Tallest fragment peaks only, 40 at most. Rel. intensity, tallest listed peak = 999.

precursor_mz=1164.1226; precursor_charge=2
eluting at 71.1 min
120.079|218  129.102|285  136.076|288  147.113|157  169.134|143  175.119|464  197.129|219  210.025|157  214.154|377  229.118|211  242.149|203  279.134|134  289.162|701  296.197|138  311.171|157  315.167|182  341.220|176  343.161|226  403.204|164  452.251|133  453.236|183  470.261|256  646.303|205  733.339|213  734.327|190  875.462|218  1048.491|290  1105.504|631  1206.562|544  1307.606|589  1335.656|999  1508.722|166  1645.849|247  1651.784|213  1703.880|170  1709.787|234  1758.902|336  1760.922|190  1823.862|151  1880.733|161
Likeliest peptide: QIVEVGGPVIPSFEGGATALSGGGK
Chance of being right: 90%
Other candidates: -
Elemental formula: C103H167N27O34; Theoretical neutral mass: 2326.2169 Da; Mass error: +5.9 ppm; Bonds covered: 7 of 24; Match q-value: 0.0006; Protein match: Methane monooxygenase (MELA_02441, A0A564ZMG2); Protein's organism: Candidatus Methylomirabilis; Measured neutral mass: 2326.231 Da; Order not fixed by the main ion series: Q1-I2, G6-I10, P11-E14, G15-G24
Peak labels: 120.08 immonium F; 129.10 y1-H2O; 147.11 y1; 214.15 a2; 242.15 b2; 311.17 internal VGGP; 315.17 internal LSGG; 341.22 b3; 343.16 internal EVGG; 452.25 b4-H2O; 453.24 b4-NH3; 470.26 b4; 875.46 y11; 1335.66 y15; 1758.90 y20

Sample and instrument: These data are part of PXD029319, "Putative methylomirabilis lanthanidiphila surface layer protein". Organism: Candidatus Methylomirabilis lanthanidiphila. Sample details: material: enriched S-layer patches from bioreactor enrichment culture; medium: nitrite mineral medium with methane; extract: S-layer enrichment (SDS boiling, ultracentrifugation). Protein digestion was performed with trypsin. These spectra were measured on Q Exactive.